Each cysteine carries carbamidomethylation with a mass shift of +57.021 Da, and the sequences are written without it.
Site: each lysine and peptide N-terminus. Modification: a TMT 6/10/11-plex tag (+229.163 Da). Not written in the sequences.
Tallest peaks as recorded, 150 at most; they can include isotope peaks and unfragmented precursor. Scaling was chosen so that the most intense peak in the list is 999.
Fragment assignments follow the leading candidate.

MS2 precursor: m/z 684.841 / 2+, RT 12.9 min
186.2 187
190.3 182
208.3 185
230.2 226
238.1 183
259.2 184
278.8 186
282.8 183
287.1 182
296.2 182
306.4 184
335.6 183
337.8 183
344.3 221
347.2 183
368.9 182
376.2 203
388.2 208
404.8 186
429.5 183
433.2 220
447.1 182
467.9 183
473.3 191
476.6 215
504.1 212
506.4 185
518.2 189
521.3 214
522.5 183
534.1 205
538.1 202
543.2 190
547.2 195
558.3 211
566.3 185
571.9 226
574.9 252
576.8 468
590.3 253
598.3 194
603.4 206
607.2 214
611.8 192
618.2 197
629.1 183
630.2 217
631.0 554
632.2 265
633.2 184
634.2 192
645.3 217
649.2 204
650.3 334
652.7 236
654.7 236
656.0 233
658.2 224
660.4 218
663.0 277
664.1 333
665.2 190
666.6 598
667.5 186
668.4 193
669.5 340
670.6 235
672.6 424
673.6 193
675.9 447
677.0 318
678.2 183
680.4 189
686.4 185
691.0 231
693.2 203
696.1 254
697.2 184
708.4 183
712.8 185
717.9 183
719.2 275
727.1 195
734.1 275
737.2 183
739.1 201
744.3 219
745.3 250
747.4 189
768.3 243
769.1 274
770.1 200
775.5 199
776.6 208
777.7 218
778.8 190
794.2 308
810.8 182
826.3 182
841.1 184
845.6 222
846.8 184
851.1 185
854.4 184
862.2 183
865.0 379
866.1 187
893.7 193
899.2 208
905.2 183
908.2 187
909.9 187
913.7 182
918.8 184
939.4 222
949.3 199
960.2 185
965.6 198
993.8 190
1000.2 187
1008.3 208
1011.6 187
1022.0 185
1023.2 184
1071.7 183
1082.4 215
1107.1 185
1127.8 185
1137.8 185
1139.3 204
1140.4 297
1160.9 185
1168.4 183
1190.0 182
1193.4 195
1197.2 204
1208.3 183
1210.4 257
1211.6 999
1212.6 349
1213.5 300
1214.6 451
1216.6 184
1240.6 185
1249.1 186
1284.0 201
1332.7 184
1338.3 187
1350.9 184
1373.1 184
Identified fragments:
675.9,precursor-H2O++
865.0,y7
650.3,y4
794.2,y6
719.2,b6
433.2,y2
1082.4,y9
504.1,b3
376.2,y1
547.2,a4
866.1,y7 13C
737.2,y5
287.1,b1
Putative peptide: GGCAGSGCGK
Probability: 90%
Elemental formula: C48[13C]8H95N15[15N]2O18S2
From protein: Collagen alpha-1(IV) chain (COL4A1, P02462)
Protein positions: 29-38
Protein's organism: Homo sapiens
Neutral mass: 1367.667 Da
Stretches of unproven order: G2-C3, G7-C8

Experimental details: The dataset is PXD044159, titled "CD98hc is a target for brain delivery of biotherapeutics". Sample origin: Homo sapiens. The protease here was trypsin. Instrument used: Orbitrap Fusion. Fragmentation used: CID. The fragment scans are low resolution (about ±0.5 m/z).